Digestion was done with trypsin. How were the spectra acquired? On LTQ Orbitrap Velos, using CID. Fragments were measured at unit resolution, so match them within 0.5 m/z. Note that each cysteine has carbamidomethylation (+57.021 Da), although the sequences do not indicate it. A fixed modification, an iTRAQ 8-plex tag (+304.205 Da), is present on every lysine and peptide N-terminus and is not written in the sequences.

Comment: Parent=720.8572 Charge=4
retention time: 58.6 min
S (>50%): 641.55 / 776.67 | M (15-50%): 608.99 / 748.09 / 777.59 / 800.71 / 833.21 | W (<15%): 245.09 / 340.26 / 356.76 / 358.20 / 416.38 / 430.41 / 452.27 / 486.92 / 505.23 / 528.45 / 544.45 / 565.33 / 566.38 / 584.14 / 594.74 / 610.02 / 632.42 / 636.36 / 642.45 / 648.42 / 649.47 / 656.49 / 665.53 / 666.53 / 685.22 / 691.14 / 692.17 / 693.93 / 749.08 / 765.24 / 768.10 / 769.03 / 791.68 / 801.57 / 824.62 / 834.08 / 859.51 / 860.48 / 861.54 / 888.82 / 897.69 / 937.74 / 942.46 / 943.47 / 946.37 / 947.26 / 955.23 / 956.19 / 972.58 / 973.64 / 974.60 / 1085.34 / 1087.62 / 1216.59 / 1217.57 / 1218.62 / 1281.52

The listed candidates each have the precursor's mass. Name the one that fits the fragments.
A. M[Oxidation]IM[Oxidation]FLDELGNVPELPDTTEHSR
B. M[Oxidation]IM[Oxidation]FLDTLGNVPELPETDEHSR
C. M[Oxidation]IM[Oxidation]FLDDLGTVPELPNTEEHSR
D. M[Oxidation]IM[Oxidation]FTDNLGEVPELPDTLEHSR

A, that is, M[Oxidation]IM[Oxidation]FLDELGNVPELPDTTEHSR.

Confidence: 99%
Annotated peaks: 245.09 = y2-17 | 452.27 = b1 | 565.33 = b2 | 566.38 = b2 M+1 | 608.99 = b7^2 | 641.55 = y11^2 | 665.53 = b8^2 | 691.14 = y12^2 | 748.09 = y13^2 | 776.67 = y14^2 | 800.71 = b11^2 | 833.21 = y15^2 | 859.51 = b4 | 860.48 = b4 M+1 | 897.69 = y16^2 | 942.46 = y8 | 943.47 = y8 M+1 | 955.23 = y17^2 | 972.58 = b5 | 973.64 = b5 M+1 | 1087.62 = b6 | 1216.59 = b7 | 1217.57 = b7 M+1 | 1281.52 = y11